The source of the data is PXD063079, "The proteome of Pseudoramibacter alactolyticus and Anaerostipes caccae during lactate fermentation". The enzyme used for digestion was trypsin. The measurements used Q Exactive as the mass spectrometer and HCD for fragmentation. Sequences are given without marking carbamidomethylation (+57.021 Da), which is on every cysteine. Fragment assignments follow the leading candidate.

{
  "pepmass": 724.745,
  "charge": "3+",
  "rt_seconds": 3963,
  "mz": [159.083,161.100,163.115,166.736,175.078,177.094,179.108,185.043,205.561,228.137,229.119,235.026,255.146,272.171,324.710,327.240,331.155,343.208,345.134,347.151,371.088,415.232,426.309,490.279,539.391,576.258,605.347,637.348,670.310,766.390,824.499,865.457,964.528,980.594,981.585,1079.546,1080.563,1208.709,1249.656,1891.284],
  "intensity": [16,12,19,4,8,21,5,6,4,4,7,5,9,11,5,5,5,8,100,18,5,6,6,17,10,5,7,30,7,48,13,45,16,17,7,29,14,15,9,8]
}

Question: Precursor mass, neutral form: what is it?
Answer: Neutral mass: 2171.213 Da; formula: (m/z − 1.00728) × 3.

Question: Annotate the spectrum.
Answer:
272.171,y2 +PR
343.208,y3 +A
490.279,y4 +F
637.348,y5 +F
766.390,y6 +E
865.457,y7 +V
964.528,y8 +V
1079.546,y9 +D
1249.656,y11 +GL
327.240,b3 +KVV
426.309,b4 +V
539.391,b5 +I
824.499,b9
980.594,b11 +VG
1208.709,b13 +LD
255.146,y2-NH3
228.137,int. IGG
229.119,int. LD

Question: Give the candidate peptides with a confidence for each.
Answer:
1. KVVVIGGGNVGLDVVEFFAPR [very high, 99%]

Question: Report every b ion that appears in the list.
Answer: b3, b4, b5, b9, b11 and b13.

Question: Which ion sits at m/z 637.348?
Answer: At m/z 637.348: y5, corresponding to the last 5 residues (FFAPR), charge 1+.

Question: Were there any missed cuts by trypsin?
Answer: Number missed: 1, directly after K1.

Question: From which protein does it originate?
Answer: Pyridine nucleotide-disulfide oxidoreductase (ANACAC_01731, B0MDT8, Anaerostipes caccae), residues 523 to 543.